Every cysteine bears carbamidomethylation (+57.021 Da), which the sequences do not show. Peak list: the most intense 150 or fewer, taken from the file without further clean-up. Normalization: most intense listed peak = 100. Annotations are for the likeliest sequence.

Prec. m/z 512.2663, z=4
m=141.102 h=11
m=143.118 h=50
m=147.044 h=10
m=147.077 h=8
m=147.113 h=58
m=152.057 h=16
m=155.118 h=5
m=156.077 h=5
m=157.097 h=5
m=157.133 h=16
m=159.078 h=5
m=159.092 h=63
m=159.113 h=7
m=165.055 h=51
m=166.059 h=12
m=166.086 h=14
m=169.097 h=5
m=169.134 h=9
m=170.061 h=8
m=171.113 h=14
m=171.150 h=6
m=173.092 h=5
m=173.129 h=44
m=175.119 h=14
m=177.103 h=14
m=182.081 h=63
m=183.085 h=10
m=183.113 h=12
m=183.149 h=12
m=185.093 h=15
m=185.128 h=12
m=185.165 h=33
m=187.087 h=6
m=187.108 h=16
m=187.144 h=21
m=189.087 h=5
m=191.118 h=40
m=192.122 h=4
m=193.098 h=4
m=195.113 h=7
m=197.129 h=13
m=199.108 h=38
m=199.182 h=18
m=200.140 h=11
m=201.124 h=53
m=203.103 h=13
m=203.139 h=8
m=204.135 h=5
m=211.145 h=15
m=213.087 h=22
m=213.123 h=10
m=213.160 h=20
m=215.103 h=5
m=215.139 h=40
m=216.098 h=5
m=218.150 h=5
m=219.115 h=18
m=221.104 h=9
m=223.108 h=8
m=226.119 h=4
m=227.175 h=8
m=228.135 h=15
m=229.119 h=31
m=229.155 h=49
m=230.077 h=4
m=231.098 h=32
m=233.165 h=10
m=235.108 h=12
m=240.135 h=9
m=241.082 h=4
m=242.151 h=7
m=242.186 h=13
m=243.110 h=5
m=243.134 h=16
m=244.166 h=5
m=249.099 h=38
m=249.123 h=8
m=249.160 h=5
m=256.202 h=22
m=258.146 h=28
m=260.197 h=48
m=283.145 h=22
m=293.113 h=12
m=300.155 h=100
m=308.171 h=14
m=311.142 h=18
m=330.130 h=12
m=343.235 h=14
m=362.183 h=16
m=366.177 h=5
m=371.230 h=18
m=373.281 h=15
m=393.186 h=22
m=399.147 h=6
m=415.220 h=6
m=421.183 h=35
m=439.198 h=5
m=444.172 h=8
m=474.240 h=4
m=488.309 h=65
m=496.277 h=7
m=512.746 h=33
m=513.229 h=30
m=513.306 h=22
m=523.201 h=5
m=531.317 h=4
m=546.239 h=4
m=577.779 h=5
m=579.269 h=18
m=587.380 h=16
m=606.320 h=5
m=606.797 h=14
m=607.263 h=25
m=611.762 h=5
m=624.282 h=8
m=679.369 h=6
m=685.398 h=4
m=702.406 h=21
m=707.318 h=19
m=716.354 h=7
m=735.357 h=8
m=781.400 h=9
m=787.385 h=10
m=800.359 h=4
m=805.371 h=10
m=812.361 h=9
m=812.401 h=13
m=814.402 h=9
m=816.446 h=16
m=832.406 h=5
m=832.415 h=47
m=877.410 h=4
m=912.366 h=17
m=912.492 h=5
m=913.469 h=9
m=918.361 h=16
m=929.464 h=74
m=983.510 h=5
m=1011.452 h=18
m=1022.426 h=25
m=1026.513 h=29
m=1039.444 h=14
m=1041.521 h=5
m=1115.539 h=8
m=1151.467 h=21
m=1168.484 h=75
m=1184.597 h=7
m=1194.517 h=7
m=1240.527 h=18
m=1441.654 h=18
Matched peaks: y1+ +K 147.11; y2+ +L 260.20; y3+ +I 373.28; y3++ 187.14; y4+ +D 488.31; y5+ +V 587.38; y6+ +D 702.41; y7+ +N 816.45; b2+ +ET 231.10; b4+ +AH 439.20; b8++ 474.24; y2-H2O+ 242.19; b2-H2O+ 213.09; b4-H2O+ 421.18; b5-H2O+ 607.26; b6-H2O+ 735.36; b7-H2O+ 832.42; b8-H2O+ 929.46; b9-H2O+ 1026.51; b10-H2O++ 606.80; b12-H2O+ 1441.65; a2+ 203.10; internal DVD 330.13; internal NDVD 444.17; internal PPPWND 707.32; immonium W 159.09
Rank 1: ETAHWKPPPWNDVDILK - almost certain
PTMs: none
Theoretical neutral mass: 2045.0371 Da
Error: -0.5 ppm
Share of listed intensity explained: 27%
Source protein: NADH dehydrogenase [ubiquinone] iron-sulfur protein 2, mitochondrial (Ndufs2, Q91WD5)

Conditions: The sample was taken from Mus musculus. Sample details: strain: NOD; material: pancreatic islets. Proteolytic enzyme: trypsin. MS/MS acquired on timsTOF. Fragment m/z values are singly charged equivalents where a charge could be assigned, and as recorded otherwise.